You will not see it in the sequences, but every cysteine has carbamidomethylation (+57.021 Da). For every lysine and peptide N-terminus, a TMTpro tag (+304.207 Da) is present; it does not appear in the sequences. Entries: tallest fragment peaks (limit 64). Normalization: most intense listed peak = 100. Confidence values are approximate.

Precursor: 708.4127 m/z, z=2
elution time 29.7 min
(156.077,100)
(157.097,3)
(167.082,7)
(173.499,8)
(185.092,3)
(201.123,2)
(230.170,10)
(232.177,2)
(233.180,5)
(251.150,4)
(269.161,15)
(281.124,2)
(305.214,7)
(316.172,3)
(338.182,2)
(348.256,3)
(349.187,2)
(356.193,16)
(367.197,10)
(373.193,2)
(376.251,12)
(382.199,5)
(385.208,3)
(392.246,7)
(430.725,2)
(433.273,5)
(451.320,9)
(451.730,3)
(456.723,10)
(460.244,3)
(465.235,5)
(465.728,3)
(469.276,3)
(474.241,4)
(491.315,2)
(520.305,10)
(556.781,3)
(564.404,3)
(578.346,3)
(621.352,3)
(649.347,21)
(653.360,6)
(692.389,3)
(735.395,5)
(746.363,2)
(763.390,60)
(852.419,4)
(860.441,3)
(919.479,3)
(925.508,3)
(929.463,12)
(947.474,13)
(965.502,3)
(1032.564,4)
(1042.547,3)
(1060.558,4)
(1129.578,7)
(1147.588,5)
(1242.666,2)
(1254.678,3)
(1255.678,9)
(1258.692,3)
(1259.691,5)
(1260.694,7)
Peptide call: SVSNCLK
Confidence: very likely
Also possible: n/a
Modified residues: only the fixed ones; Monoisotopic mass: 1414.8099 Da; Error: +0.6 ppm; Share of listed intensity explained: 9%; Cleavages seen: 6 of 6; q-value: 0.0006; Protein match: GDNF family receptor alpha-1 (Gfra1, Q62997); Protein's organism: Rattus norvegicus; Precursor neutral mass: 1414.811 Da; Order taken from the database: none
Fragment ions:
305.214 whole tag
392.246 b1
451.320 y1
491.315 b2
564.404 y2
578.346 b3
692.389 b4
852.419 b5
925.508 y5
965.502 b6

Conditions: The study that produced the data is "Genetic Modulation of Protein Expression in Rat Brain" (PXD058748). Organism of origin: Rattus norvegicus. Conditions of this sample: material: whole brain. The sample was digested using trypsin. Fragmentation by HCD; spectra measured on Orbitrap Fusion.